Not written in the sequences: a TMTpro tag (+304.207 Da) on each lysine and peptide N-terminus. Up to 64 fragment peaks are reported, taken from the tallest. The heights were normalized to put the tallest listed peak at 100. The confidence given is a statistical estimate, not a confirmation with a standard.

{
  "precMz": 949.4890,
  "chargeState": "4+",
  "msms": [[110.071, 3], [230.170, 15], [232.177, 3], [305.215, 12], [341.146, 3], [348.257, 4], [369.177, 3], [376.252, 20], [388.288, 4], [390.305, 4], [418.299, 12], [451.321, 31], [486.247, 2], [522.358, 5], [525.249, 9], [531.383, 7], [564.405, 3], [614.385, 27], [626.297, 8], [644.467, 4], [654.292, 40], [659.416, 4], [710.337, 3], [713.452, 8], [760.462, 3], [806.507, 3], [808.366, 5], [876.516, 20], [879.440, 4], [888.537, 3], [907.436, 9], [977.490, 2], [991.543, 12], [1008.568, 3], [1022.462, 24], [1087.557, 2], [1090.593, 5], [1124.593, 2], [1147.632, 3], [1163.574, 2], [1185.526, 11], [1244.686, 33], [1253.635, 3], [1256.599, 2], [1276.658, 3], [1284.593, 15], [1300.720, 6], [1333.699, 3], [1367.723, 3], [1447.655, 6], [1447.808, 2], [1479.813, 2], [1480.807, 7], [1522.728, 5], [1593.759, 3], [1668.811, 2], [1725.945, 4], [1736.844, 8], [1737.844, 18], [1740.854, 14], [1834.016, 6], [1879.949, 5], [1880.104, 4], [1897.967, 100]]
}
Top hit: EM(ox)EPLGWIHTQPNESPQLSPQDVTTHAK, probability 90%
Monoisotopic mass: 3793.9231 Da; Precursor error: +1.0 ppm; Matched intensity: 30%; Cleavages seen: 10 of 27; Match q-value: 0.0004; Taxon: Mus musculus
Assignments: 451.321 y1 | 522.358 y2 | 659.416 y3 | 760.462 y4 | 1300.720 y9 | 1725.945 y13 | 710.337 b3 | 977.490 b6 | 1163.574 b7 | 1276.658 b8 | 1897.967 parent²⁺ | 110.071 H immonium | 305.215 whole tag

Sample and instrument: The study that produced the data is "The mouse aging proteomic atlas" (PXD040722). Organism(s): Mus musculus. The sample: strain: C57BL/6J; genotype: wild type; mixed in run: ages 6, 15, 24 and 30 months. Proteins were proteolysed with trypsin. Mass spectrometer: Orbitrap Fusion Lumos.